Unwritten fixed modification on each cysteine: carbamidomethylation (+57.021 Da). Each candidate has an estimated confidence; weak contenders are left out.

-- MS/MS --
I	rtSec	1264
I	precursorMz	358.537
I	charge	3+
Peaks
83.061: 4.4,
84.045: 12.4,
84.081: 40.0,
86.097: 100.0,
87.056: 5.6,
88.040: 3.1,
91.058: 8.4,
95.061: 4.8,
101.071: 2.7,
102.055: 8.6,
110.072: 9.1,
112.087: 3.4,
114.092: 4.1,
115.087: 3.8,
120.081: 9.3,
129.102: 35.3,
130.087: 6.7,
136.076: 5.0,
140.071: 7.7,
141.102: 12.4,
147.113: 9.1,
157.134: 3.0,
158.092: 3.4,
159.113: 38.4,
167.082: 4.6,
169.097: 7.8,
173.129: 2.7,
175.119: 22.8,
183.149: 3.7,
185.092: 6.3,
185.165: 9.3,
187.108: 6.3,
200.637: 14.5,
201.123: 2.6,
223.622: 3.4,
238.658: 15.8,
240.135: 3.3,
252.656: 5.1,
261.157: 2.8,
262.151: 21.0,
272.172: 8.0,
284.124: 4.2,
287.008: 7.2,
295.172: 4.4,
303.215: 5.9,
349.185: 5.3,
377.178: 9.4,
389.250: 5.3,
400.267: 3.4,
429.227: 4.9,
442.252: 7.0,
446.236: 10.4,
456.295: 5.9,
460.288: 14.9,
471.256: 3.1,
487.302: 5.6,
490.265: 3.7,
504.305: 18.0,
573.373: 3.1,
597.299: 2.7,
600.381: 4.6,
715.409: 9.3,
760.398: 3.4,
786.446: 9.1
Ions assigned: [(175.119, "y1 +R"), (262.151, "y2 +S"), (377.178, "y3 +D"), (490.265, "y4 +L"), (158.092, "y1-NH3"), (471.256, "internal KQVD"), (84.045, "immonium Q-NH3"), (84.081, "immonium K-NH3"), (86.097, "immonium L/I"), (88.040, "immonium D"), (101.071, "immonium Q"), (112.087, "immonium R-NH3")]
Putative IDs:
  IKQVDLDSR [secure, 99%]
Modifications: none
Monoisotopic mass: 1072.5877 Da
Intensity explained: 36%
Bonds covered: 4 of 8
Precursor neutral mass: 1072.589 Da
Order taken from the database: I1-D5

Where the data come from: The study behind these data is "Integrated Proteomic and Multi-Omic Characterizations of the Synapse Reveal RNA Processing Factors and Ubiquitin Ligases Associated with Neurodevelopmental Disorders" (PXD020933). The study covers Homo sapiens and Mus musculus. Conditions of this sample: strain: hiPSC-derived induced neurons; material: induced neurons; time: 3 weeks; extract: postsynaptic density fraction. The enzyme used for digestion was trypsin. Acquisition: HCD on Q Exactive.